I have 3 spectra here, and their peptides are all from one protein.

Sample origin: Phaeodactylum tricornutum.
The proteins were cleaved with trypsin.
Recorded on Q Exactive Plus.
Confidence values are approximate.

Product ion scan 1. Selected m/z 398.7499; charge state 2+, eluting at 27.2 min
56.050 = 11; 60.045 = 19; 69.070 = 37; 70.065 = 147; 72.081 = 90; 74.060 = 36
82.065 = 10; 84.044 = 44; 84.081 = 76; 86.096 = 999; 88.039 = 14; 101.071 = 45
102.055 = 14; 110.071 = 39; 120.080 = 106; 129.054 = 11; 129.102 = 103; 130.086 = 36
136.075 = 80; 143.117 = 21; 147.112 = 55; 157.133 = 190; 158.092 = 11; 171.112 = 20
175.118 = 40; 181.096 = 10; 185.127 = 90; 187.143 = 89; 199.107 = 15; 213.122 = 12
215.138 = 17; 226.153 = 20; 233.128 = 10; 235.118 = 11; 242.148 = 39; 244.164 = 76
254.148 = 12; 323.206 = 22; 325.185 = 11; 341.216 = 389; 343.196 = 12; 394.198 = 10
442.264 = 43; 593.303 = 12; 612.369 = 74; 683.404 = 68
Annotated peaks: 70.065: P immonium, 74.060: T immonium, 84.081: K-NH3 immonium, 86.096: L/I immonium, 129.102: y1-H2O, 130.086: y1-NH3, 143.117: int GL-CO, 147.112: y1, 157.133: a2, 171.112: int GL, 181.096: int TP-H2O, 185.127: b2, 187.143: int LT-CO, 199.107: int TP, 213.122: y4-NH3(2+), 215.138: int LT, 226.153: y2-H2O, 242.148: b3, 244.164: y2, 323.206: y3-H2O, 341.216: y3, 343.196: int AGLT, 442.264: y4, 612.369: y6, 683.404: y7
Candidate peptides:
1) IAGLTPPK	99%

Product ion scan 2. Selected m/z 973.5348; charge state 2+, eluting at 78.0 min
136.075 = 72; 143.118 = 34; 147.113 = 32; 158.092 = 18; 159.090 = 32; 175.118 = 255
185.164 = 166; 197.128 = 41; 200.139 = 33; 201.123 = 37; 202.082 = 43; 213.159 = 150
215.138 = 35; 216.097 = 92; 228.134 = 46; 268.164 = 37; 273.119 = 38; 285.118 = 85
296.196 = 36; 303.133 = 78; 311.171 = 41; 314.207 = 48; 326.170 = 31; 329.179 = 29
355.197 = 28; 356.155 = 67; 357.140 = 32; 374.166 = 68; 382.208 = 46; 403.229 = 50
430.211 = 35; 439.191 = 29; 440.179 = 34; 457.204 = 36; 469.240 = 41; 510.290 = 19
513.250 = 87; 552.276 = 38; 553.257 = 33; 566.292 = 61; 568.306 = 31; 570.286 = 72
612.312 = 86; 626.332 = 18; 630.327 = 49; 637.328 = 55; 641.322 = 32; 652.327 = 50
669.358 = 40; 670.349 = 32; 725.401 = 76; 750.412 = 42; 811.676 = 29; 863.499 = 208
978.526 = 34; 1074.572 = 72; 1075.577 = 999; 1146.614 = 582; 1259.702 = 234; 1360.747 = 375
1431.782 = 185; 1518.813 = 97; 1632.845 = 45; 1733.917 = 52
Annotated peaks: 136.075: Y immonium, 158.092: y1-NH3, 175.118: y1, 185.164: a2, 197.128: int IT-H2O, 202.082: int NS, 213.159: b2, 215.138: int IT, 216.097: int TN, 273.119: y2-NH3, 296.196: b3-H2O, 311.171: int ITN-H2O, 314.207: b3, 326.170: int PDI, 329.179: int ITN, 374.166: int TNSA, 403.229: y3, 510.290: int PDILA, 566.292: y4, 568.306: b6-H2O, 637.328: y5, 669.358: b7-H2O, 750.412: y6, 863.499: y7, 978.526: y8, 1075.577: y9, 1146.614: y10, 1259.702: y11, 1360.747: y12, 1431.782: y13, 1518.813: y14, 1632.845: y15, 1733.917: y16
Candidate peptides:
1) VITNSATLAPDILAYLDR	99%

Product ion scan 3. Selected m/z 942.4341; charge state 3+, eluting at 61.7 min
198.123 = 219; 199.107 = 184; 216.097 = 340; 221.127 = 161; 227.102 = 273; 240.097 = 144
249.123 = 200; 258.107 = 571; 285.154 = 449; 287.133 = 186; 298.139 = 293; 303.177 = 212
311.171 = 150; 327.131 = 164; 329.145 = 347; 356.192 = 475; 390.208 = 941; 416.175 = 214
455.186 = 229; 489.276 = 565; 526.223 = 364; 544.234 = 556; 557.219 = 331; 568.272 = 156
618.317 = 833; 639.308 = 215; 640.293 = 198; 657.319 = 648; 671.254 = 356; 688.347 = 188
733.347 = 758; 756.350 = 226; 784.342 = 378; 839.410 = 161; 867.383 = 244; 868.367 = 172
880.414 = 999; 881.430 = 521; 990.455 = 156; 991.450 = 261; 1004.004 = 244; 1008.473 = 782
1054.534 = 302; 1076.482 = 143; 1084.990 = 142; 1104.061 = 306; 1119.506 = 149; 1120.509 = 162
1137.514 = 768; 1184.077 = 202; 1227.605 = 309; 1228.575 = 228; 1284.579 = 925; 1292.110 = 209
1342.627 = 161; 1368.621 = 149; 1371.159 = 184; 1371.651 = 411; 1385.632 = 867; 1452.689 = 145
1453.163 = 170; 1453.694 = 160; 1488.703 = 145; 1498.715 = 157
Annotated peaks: 199.107: int PE-CO, 216.097: int SQ, 221.127: int TF-CO, 227.102: int PE, 240.097: b3-H2O, 249.123: int TF, 258.107: b3, 287.133: int ASQ, 298.139: int PEA, 303.177: y2, 329.145: b4, 390.208: y3, 416.175: b5, 489.276: y4, 526.223: b6-H2O, 544.234: b6, 557.219: int PEAGSD, 618.317: y5, 639.308: b7-H2O, 640.293: b7-NH3, 657.319: b7, 733.347: y6, 880.414: y7, 990.455: y8-H2O, 991.450: y8-NH3, 1008.473: y8, 1076.482: y19-NH3(2+), 1084.990: y19(2+), 1119.506: y9-H2O, 1120.509: y9-H2O iso1, 1137.514: y9, 1284.579: y10, 1385.632: y11, 1498.715: y12
Candidate peptides:
1) AADASQIPEAGSDNLTFEQFDEVSQR	99%

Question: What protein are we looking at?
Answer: Uncharacterized protein (PHATRDRAFT_45653, B7FYE8).

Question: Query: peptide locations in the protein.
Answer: IAGLTPPK (386-393), AADASQIPEAGSDNLTFEQFDEVSQR (401-426), VITNSATLAPDILAYLDR (453-470).

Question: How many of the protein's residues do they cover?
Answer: Out of 575 residues, 52; that is 9%.